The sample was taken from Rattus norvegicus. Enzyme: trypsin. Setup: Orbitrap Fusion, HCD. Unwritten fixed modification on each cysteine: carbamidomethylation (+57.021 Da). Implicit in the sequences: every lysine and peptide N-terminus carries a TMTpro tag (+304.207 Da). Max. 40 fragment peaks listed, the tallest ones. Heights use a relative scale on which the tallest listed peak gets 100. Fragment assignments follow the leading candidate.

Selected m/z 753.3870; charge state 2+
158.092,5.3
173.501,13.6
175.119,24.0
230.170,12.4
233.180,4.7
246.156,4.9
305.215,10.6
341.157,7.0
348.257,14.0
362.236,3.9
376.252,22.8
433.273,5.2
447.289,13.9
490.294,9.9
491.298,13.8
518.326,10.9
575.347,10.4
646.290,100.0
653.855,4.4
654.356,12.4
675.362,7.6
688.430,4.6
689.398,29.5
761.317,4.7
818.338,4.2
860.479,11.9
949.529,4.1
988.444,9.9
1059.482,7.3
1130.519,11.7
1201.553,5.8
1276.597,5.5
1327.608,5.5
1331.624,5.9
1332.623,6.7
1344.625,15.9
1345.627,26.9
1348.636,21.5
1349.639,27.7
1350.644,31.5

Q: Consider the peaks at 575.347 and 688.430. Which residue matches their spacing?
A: Taking the difference yields 113.083, in agreement with leucine or isoleucine (L/I), residue mass 113.084.

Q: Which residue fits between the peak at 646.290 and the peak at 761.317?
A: A difference of 115.027 is observed; it matches aspartate (D), residue mass 115.027.

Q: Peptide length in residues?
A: Residues: 15.

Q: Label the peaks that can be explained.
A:
y1	175.12
y8	646.29
y9	761.32
y10	818.34
y12	988.44
y13	1059.48
y14	1130.52
b1	376.25
b2	447.29
b3	518.33
b4	575.35
b5	688.43
b7	860.48
y1-NH3	158.09
a1	348.26
tag ion	305.22

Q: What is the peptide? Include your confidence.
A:
1. AAAGLGDGGGGGGER - 0.99